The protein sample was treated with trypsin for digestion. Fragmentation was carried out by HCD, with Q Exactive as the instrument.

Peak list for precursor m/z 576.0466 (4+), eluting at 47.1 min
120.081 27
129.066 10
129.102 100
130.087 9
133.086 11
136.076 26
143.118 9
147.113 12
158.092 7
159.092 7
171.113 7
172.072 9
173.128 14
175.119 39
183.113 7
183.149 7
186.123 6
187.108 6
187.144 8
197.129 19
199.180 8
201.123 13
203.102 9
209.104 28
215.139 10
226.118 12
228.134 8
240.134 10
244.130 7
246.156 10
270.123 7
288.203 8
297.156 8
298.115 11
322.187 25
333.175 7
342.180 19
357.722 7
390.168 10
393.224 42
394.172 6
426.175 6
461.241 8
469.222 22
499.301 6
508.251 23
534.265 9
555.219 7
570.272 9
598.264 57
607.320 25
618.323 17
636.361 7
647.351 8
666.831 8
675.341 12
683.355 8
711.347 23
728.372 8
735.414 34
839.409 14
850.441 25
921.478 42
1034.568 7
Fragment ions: 120.081 -> imm. F | 158.092 -> y1-NH3 | 172.072 -> int NG | 173.128 -> int SI-CO | 175.119 -> y1 | 183.113 -> int SI-H2O | 201.123 -> int SI | 209.104 -> b2 | 228.134 -> int LN | 244.130 -> int DK | 246.156 -> y2 | 322.187 -> b3 | 390.168 -> int IM[Oxidation]E | 393.224 -> y3 | 461.241 -> y8²⁺ | 469.222 -> b4 | 508.251 -> y4 | 534.265 -> b5-CH4SO | 570.272 -> a5 | 598.264 -> b5 | 607.320 -> y5 | 618.323 -> y12²⁺ | 647.351 -> b6-CH4SO | 666.831 -> y13-NH3²⁺ | 675.341 -> y13²⁺ | 683.355 -> a6 | 711.347 -> b6 | 735.414 -> y6 | 839.409 -> b7 | 850.441 -> y7 | 921.478 -> y8 | 1034.568 -> y9
ID: AHIM[Oxidation]EIQLNGGSIADKVDFAR (99%)
Modifications: oxidation on M4
Explained intensity: 60%
Backbone bonds with an ion: 17 of 20
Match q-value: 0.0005
Residues whose order the peaks leave open: A1-H2, G10-S12